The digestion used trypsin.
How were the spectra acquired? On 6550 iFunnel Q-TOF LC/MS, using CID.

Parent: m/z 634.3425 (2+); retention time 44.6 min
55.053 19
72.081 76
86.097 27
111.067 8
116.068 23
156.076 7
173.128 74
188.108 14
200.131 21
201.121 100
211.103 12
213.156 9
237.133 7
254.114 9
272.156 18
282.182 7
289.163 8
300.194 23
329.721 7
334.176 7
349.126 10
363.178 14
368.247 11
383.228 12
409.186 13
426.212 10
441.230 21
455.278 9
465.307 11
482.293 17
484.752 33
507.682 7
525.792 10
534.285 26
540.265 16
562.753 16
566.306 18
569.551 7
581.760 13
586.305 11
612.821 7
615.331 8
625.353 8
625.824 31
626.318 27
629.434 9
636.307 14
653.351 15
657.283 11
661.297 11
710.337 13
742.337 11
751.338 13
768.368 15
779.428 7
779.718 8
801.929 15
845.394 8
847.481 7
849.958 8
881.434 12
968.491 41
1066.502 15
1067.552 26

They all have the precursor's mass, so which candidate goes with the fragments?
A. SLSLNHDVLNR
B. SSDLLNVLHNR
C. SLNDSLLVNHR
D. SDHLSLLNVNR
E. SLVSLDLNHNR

E: SLVSLDLNHNR.

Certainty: secure, 99%
Marked peaks: 72.081 is imm V | 86.097 is imm L/I | 173.128 is a2 | 201.121 is b2 | 282.182 is b3-18 | 289.163 is y2 | 300.194 is b3 | 409.186 is y3-17 | 426.212 is y3 | 441.230 is y7^2 | 482.293 is b5-18 | 484.752 is y8^2 | 534.285 is y9^2 | 540.265 is y4 | 615.331 is b6 | 625.824 is precursor-17^2 | 653.351 is y5 | 751.338 is y6-17 | 768.368 is y6 | 968.491 is y8 | 1067.552 is y9